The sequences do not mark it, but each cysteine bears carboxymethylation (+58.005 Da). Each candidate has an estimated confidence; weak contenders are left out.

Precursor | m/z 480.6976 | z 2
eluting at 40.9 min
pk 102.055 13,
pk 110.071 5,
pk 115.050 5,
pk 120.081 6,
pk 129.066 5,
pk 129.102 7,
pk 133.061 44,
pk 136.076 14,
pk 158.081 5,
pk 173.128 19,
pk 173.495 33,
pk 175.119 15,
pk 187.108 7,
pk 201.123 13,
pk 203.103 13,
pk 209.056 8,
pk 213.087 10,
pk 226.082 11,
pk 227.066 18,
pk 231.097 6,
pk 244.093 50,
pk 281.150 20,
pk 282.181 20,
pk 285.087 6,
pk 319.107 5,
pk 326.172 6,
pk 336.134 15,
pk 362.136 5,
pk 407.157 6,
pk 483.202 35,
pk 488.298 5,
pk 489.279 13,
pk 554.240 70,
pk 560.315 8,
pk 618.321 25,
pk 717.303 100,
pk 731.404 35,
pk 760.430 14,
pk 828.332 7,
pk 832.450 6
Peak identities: 175.119 -> y1 +R, 336.134 -> y2 +C, 483.202 -> y3 +F, 554.240 -> y4 +A, 717.303 -> y5 +Y, 244.093 -> b2 +DQ, 407.157 -> b3 +Y, 319.107 -> y2-NH3, 828.332 -> y6-NH3, 226.082 -> b2-H2O, 227.066 -> b2-NH3, 120.081 -> Imm-F, 136.076 -> Imm-Y
ID: DQYAFCR
ID confidence: very high, 99%
Formula: C41H57N11O14S
Calculated mass: 959.3807 Da
Precursor mass error: -0.1 ppm
Intensity explained: 50%
Source protein: Triadin (TRDN, A0A4X1TLS9)
Organism: Sus scrofa
Stretches of unproven order: D1-Q2

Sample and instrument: The sample was prepared from Sus scrofa. Sample details: material: vocal fold; treatment: decellularized. Proteins were cut into peptides with trypsin. The measurements were made on Orbitrap Fusion.